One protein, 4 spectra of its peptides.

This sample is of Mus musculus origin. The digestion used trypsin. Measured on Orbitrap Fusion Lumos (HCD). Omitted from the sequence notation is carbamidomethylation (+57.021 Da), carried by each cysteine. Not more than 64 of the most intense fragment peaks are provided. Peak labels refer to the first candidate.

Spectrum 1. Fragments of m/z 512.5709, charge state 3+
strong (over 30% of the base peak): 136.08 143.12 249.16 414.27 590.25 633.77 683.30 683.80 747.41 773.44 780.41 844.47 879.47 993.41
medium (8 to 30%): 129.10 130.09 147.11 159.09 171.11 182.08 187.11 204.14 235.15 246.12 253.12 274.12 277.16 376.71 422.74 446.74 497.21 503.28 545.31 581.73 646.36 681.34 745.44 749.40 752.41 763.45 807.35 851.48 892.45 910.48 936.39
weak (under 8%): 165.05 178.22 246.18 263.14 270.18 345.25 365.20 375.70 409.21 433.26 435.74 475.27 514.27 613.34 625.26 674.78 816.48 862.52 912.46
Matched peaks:
  147.11 y1
  204.14 y2
  475.27 y4
  807.35 y7
  936.39 y8
  993.41 y9
  497.21 y9++
  590.25 y10++
  633.77 y11++
  683.30 y12++
  171.11 b2
  270.18 b3
  129.10 y1-H2O
  130.09 y1-NH3
  187.11 y2-NH3
  581.73 y10-NH3++
  625.26 y11-NH3++
  674.78 y12-NH3++
  143.12 a2
  159.09 imm W
  683.80 y12++ 13C
Proposed sequence: GIVSWGEGCDRDGK (near certain, 99%)

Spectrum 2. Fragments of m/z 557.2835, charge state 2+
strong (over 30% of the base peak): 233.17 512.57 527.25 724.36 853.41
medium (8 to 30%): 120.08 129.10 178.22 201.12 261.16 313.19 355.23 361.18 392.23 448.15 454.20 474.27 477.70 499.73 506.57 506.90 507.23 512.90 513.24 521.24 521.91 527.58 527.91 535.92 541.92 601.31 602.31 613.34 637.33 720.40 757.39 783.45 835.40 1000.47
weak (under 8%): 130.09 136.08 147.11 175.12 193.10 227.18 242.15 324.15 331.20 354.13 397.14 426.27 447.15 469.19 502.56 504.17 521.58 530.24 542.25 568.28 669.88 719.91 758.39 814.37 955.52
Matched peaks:
  175.12 y1
  361.18 y3
  474.27 y4
  637.33 y5
  724.36 y6
  853.41 y7
  1000.47 y8
  261.16 b2
  835.40 y7-H2O
  233.17 a2
  120.08 imm F
  136.08 imm Y
Proposed sequence: LFESYIEGR (near certain, 99%)

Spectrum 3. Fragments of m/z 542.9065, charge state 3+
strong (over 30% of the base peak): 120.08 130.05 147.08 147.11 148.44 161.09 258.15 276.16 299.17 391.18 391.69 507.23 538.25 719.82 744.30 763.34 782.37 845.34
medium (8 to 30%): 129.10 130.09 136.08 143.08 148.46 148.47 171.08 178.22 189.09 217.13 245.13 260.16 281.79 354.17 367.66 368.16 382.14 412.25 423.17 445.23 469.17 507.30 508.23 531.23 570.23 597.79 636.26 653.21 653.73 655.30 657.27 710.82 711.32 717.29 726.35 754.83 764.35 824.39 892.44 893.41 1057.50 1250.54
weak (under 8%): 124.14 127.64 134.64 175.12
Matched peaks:
  147.11 y1
  276.16 y2
  391.18 y3
  538.25 y4
  782.37 y6
  391.69 y6++
  1057.50 y8
  597.79 y9++
  655.30 y10++
  719.82 y11++
  763.34 y12++
  189.09 b2
  570.23 b5
  717.29 b6
  845.34 b7
  423.17 b7++
  129.10 y1-H2O
  130.09 y1-NH3
  258.15 y2-H2O
  764.35 y6-H2O
  893.41 y7-NH3
  710.82 y11-H2O++
  711.32 y11-NH3++
  754.83 y12-NH3++
  171.08 b2-H2O
  161.09 a2
  217.13 int. PF-CO
  245.13 int. PF
  382.14 int. EDH
  469.17 int. SEDH
  120.08 imm F
Proposed sequence: TSEDHFQPFFN(deam)EK (near certain, 99%)

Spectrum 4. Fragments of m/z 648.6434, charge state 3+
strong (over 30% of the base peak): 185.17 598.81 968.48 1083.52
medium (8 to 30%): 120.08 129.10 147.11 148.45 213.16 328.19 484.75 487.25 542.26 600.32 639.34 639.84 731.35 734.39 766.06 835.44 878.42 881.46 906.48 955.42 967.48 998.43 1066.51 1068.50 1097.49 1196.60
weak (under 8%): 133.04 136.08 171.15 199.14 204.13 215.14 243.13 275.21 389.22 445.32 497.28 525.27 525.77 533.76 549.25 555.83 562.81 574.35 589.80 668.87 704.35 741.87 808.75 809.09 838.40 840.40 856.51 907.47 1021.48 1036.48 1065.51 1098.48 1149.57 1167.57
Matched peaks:
  147.11 y1
  204.13 y2
  487.25 y5
  835.44 y8
  906.48 y9
  1066.51 y10
  533.76 y10++
  600.32 b5
  731.35 b6
  878.42 b7
  129.10 y1-H2O
  120.08 imm F
  133.04 imm C(cam)
  136.08 imm Y
Proposed sequence: RITDNMFCAGYKPGEGK (near certain, 99%)

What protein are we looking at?
Prothrombin (F2, P00735, Bos taurus).

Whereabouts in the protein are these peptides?
TSEDHFQPFFNEK (318-330), LFESYIEGR (358-366), RITDNMFCAGYKPGEGK (546-562), GIVSWGEGCDRDGK (589-602).

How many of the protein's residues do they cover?
The peptides include 53 of the 625 residues of the protein (8%).